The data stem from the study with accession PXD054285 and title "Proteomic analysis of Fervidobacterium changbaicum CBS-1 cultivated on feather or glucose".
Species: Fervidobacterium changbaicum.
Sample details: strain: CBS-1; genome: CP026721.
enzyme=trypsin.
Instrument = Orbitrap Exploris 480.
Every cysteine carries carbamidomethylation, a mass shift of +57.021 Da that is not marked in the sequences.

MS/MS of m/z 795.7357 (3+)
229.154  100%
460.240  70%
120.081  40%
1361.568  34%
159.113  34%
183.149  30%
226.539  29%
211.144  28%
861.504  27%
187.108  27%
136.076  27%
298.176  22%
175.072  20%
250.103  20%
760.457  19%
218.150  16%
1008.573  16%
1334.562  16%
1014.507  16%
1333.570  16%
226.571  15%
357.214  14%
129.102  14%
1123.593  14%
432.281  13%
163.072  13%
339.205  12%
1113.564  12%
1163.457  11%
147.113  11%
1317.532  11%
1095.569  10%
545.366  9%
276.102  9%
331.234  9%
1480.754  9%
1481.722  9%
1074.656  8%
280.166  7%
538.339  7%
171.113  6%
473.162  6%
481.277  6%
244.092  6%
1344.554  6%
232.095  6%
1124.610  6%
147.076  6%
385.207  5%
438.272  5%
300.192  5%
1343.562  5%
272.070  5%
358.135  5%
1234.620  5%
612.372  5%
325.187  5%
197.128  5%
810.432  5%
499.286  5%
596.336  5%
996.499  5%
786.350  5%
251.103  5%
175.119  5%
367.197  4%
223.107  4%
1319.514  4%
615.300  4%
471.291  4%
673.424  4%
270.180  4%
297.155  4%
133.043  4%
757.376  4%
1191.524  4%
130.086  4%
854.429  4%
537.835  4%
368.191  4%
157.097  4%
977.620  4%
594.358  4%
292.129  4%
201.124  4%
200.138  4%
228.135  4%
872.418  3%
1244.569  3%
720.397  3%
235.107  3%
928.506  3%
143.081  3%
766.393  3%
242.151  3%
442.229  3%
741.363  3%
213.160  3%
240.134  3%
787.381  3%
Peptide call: SVLGVASYQGGDQDFTSQLTLAK (confident)
Modifications: none
Molecular formula: C104H165N27O37
Calculated mass: 2384.1860 Da
Explained intensity: 32%
Bonds covered: 13 of 22
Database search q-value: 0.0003
Taxon: Fervidobacterium changbaicum
Order taken from the database: S1-V2, V5-Q13
Identified fragments:
120.081,imm F
159.113,a2
861.504,y8
187.108,b2
136.076,imm Y
760.457,y7
218.150,y2
1008.573,y9
357.214,b4
129.102,y1-H2O
1123.593,y10
432.281,y4
339.205,b4-H2O
147.113,y1
545.366,y5
331.234,y3
438.272,b5-H2O
300.192,b3
358.135,internal QGGD
596.336,b7-H2O
673.424,y6
270.180,internal VLG
130.086,y1-NH3
201.124,y2-NH3
200.138,y2-H2O
228.135,internal GVA